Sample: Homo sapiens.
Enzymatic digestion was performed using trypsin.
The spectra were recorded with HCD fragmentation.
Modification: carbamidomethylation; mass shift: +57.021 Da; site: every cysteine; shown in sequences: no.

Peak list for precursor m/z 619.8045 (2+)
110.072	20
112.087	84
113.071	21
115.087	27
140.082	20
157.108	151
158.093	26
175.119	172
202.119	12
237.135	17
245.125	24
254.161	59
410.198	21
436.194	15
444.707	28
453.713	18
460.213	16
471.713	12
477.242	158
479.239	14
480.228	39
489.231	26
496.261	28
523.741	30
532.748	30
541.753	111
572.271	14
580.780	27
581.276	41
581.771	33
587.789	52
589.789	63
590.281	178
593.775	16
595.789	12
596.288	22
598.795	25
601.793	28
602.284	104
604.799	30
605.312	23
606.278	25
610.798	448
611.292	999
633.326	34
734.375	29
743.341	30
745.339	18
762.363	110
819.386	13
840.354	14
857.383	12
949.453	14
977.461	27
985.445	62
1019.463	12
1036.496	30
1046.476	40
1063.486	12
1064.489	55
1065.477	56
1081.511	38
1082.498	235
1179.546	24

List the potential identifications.
RPGANHEGSASR, probability 99%

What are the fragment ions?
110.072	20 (immonium H)
112.087	84 (immonium R-NH3)
113.071	21 (none)
115.087	27 (none)
140.082	20 (none)
157.108	151 (y1-H2O)
158.093	26 (y1-NH3)
175.119	172 (y1)
202.119	12 (none)
237.135	17 (b2-NH3)
245.125	24 (y2-NH3)
254.161	59 (b2)
410.198	21 (b8++)
436.194	15 (none)
444.707	28 (b9-H2O++)
453.713	18 (b9++)
460.213	16 (y5-NH3)
471.713	12 (none)
477.242	158 (y5)
479.239	14 (b5-NH3)
480.228	39 (b10-H2O++)
489.231	26 (b10++)
496.261	28 (b5)
523.741	30 (b11-H2O++)
532.748	30 (b11++)
541.753	111 (y11++)
572.271	14 (none)
580.780	27 (none)
581.276	41 (none)
581.771	33 (none)
587.789	52 (none)
589.789	63 (none)
590.281	178 (none)
593.775	16 (none)
595.789	12 (none)
596.288	22 (none)
598.795	25 (none)
601.793	28 (none)
602.284	104 (none)
604.799	30 (none)
605.312	23 (none)
606.278	25 (y6)
610.798	448 (precursor-H2O++)
611.292	999 (precursor-NH3++)
633.326	34 (b6)
734.375	29 (a7)
743.341	30 (y7)
745.339	18 (b7-NH3)
762.363	110 (b7)
819.386	13 (b8)
840.354	14 (y8-NH3)
857.383	12 (y8)
949.453	14 (none)
977.461	27 (b10)
985.445	62 (y10)
1019.463	12 (none)
1036.496	30 (a11)
1046.476	40 (b11-H2O)
1063.486	12 (none)
1064.489	55 (b11)
1065.477	56 (y11-NH3)
1081.511	38 (none)
1082.498	235 (y11)
1179.546	24 (none)

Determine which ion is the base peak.
Ion precursor-NH3++ is the peak at m/z 611.292: the whole peptide after loss of ammonia.

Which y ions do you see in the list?
y1, y5, y6, y7, y8, y10 and y11.